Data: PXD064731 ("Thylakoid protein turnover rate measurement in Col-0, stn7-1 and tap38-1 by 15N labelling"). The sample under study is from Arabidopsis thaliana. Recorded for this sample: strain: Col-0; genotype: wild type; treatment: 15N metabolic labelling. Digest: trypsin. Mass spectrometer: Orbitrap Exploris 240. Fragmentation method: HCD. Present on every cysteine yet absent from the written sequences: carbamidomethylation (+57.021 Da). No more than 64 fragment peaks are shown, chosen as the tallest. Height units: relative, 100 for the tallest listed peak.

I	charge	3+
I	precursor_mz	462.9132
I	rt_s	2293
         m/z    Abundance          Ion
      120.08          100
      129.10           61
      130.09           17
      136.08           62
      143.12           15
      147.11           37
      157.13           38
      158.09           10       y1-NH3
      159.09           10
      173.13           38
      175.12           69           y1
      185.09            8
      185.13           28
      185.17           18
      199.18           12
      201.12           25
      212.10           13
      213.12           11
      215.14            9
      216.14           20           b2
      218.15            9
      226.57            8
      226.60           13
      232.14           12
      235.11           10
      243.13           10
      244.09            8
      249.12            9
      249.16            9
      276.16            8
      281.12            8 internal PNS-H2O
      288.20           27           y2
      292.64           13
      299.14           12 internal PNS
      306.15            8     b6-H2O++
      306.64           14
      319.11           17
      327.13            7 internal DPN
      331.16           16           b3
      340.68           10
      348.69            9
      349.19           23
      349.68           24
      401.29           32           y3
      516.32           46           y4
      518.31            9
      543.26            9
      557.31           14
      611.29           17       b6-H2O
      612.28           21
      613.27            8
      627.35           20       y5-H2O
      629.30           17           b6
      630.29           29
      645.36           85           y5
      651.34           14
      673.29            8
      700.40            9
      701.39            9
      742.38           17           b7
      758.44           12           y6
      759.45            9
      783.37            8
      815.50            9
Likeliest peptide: SKDPNSLEDLLR
Posterior probability: 99%
Modified residues: none; Chemical formula: C58H99N17O22; Calculated mass: 1385.7151 Da; Precursor error: +2.0 ppm; Matched intensity: 33%; Bonds covered: 8 of 11; Neutral mass: 1385.718 Da